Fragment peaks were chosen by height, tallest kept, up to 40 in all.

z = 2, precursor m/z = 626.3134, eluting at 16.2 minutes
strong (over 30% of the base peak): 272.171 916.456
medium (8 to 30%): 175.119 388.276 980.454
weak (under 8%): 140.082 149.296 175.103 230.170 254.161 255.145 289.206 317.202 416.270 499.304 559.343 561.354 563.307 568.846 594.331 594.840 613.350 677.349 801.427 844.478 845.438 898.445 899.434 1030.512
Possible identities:
1) [TMT6plex]-SVM[Oxidation]NTSDPR (confidence 99%)
Modified residues: a TMT 6/10/11-plex tag on the N-terminus and oxidation on M3 | Formula: C47[13C]4H87N14[15N]O19S | Precursor mass error: -0.4 ppm | Cleavages seen: 6 of 8 | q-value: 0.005 | Protein match: Probable phospholipid-transporting ATPase IIA (Atp9a, O70228) | Position in protein: 282-290 | Precursor neutral mass: 1250.612 Da | Residues the ladder does not order: T5-D7
Annotation: y1 = 175.119, y2 = 272.171, b1 = 317.202, b2 = 416.270, b3 = 563.307, b4 = 677.349, b7 = 980.454, y2-H2O = 254.161, y2-NH3 = 255.145, b3-CH4SO = 499.304, b4-CH4SO = 613.350, b6-CH4SO = 801.427, b7-CH4SO = 916.456, a1 = 289.206, a2 = 388.276, intact tag = 230.170

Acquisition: The study's record names Homo sapiens and Mus musculus. Conditions of this sample: method: TMT isobaric labelling, high pH reversed-phase fractionation, nanoLC-MS/MS DDA; fraction: fraction 7. Digestion enzyme: trypsin. Precursor fragmentation: HCD.